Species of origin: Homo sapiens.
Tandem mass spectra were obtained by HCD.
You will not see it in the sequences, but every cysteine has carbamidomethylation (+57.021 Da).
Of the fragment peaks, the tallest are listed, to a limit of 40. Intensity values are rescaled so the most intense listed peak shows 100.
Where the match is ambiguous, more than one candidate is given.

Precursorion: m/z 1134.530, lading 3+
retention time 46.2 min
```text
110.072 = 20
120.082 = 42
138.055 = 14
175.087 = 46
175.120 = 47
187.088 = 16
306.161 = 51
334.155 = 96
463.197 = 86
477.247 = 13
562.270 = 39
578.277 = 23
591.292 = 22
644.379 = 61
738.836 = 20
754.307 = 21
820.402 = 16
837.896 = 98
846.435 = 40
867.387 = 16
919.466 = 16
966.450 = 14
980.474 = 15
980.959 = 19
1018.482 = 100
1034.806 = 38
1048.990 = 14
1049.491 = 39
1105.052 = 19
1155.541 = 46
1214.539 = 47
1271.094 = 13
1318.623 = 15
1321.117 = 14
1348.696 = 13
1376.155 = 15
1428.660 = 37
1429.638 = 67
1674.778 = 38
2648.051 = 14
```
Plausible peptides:
1. [Carbamyl]-GAKFWEVISDEHGIDPTGTYHGDSDLQLDR 90%
Modified residues: carbamylation on the N-terminus | Chemical formula: C148H217N41O52 | Matched intensity: 71% | Bonds covered: 13 of 29 | Observed mass: 3400.568 Da | Residues the ladder does not order: G1-K3, F4-V7, S9-E11, G13-D15, P16-T17, G18-T19, G22-D23, S24-D25, L26-D29
Peaks accounted for:
  110.072 immonium H
  120.082 immonium F
  175.120 y1+
  306.161 int. FW-CO
  334.155 int. FW
  463.197 int. FWE
  562.270 int. FWEV
  578.277 y10++
  591.292 int. KFWE
  644.379 y5+
  738.836 y13++
  837.896 y15++
  846.435 y7+
  980.474 y18++
  1018.482 y9+
  1034.806 y27+++
  1048.990 y19++
  1155.541 y10+
  1214.539 y22++
  1271.094 y23++
  1318.623 y11+
  1376.155 y25-H2O++
  1674.778 y15+